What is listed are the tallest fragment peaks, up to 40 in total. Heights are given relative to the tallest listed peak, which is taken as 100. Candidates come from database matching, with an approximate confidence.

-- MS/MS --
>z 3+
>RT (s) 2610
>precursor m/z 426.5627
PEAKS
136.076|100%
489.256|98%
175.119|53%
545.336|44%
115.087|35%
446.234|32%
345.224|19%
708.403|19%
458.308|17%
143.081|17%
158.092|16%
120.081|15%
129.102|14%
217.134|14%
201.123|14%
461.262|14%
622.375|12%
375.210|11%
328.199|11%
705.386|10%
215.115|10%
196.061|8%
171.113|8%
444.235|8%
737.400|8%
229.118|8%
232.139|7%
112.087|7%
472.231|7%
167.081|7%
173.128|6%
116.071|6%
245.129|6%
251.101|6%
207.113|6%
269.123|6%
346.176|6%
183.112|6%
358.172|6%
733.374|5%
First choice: RFANPFVAAER
Posterior probability: 0.99
Calculated mass: 1276.6677 Da
Precursor mass error: -1.1 ppm
Intensity explained: 39%
Bonds covered: 5 of 10
Precursor neutral mass: 1276.666 Da
Residues whose order the peaks leave open: R1-A3, P5-F6, A8-E10
Identified fragments:
175.119: y1+ +R
446.234: y4+ +AAE
375.210: b3+ +RFA
489.256: b4+ +N
245.129: b4++
733.374: b6+ +PF
158.092: y1-NH3+
358.172: y3-NH3+
472.231: b4-NH3+
461.262: a4+
112.087: imm. R-NH3
120.081: imm. F

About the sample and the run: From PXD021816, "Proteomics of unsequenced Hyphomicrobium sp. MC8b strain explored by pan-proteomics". Sample: Hyphomicrobium sp. MC8b. Differential label-free shotgun proteomics of the unsequenced dichloromethane-degrading bacterium Hyphomicrobium sp. MC8b grown with dichloromethane or methanol as sole carbon source (five biological replicates each in the study), searched against a pan-proteome database of 13 Hyphomicrobium genomes. The aim was to identify proteins needed for dichloromethane degradation, notably the DcmA dehalogenase. The sample: strain: MC8b; material: cells; medium: mineral minimal medium; time: exponential phase; genome: PRJEB40967. Proteins were proteolysed with trypsin. The instrument was Q Exactive HF.